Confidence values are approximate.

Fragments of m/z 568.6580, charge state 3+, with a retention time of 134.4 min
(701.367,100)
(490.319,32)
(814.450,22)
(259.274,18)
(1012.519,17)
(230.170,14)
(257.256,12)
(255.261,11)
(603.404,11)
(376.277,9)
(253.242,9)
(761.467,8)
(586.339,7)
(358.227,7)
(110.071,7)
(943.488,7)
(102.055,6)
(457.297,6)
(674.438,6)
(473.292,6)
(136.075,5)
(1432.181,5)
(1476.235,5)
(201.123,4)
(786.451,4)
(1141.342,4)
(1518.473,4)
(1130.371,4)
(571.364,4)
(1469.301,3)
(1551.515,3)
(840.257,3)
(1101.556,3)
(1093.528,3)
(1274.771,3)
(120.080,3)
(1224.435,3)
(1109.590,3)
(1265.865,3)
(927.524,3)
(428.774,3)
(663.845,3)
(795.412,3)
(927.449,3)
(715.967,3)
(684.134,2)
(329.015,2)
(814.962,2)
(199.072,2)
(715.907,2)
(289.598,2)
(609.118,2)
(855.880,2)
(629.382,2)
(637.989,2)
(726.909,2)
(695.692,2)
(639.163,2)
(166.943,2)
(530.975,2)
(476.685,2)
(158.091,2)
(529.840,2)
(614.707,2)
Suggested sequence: [TMT6plex]-QVEDIESALNK[TMT6plex] - secure
Molecular formula: C68[13C]8H128N16[15N]2O25
Calculated mass: 1702.9507 Da
Explained intensity: 60%
Bond coverage: 10 of 10
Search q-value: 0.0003
Order not shown by the fragments: none
Assigned peaks:
(701.367,100) <b4>
(490.319,32) <y2>
(814.450,22) <b5>
(259.274,18) <unassigned>
(1012.519,17) <b7-H2O>
(230.170,14) <whole tag>
(257.256,12) <unassigned>
(255.261,11) <unassigned>
(603.404,11) <y3>
(376.277,9) <y1>
(253.242,9) <unassigned>
(761.467,8) <y5>
(586.339,7) <b3>
(358.227,7) <b1>
(110.071,7) <unassigned>
(943.488,7) <b6>
(102.055,6) <Imm-E>
(457.297,6) <b2>
(674.438,6) <y4>
(473.292,6) <y2-NH3>
(136.075,5) <unassigned>
(1432.181,5) <unassigned>
(1476.235,5) <unassigned>
(201.123,4) <unassigned>
(786.451,4) <a5>
(1141.342,4) <unassigned>
(1518.473,4) <unassigned>
(1130.371,4) <unassigned>
(571.364,4) <unassigned>
(1469.301,3) <unassigned>
(1551.515,3) <unassigned>
(840.257,3) <unassigned>
(1101.556,3) <b8>
(1093.528,3) <unassigned>
(1274.771,3) <unassigned>
(120.080,3) <unassigned>
(1224.435,3) <unassigned>
(1109.590,3) <unassigned>
(1265.865,3) <unassigned>
(927.524,3) <unassigned>
(428.774,3) <unassigned>
(663.845,3) <unassigned>
(795.412,3) <unassigned>
(927.449,3) <unassigned>
(715.967,3) <unassigned>
(684.134,2) <unassigned>
(329.015,2) <unassigned>
(814.962,2) <unassigned>
(199.072,2) <unassigned>
(715.907,2) <unassigned>
(289.598,2) <unassigned>
(609.118,2) <unassigned>
(855.880,2) <unassigned>
(629.382,2) <unassigned>
(637.989,2) <unassigned>
(726.909,2) <unassigned>
(695.692,2) <unassigned>
(639.163,2) <unassigned>
(166.943,2) <unassigned>
(530.975,2) <unassigned>
(476.685,2) <unassigned>
(158.091,2) <unassigned>
(529.840,2) <unassigned>
(614.707,2) <unassigned>

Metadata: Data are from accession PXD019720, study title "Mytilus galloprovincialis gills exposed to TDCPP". The sample was prepared from Mytilus galloprovincialis. Conditions of this sample: run type: fraction series; material: gills; mixed conditions: control, solvent control (acetone) and TDCPP 10 µg/L at 7 and 28 days; extract: high pH reversed-phase peptide fraction; fraction: fraction 4. Proteins were cut into peptides with trypsin. Analysis was carried out on LTQ Orbitrap Elite.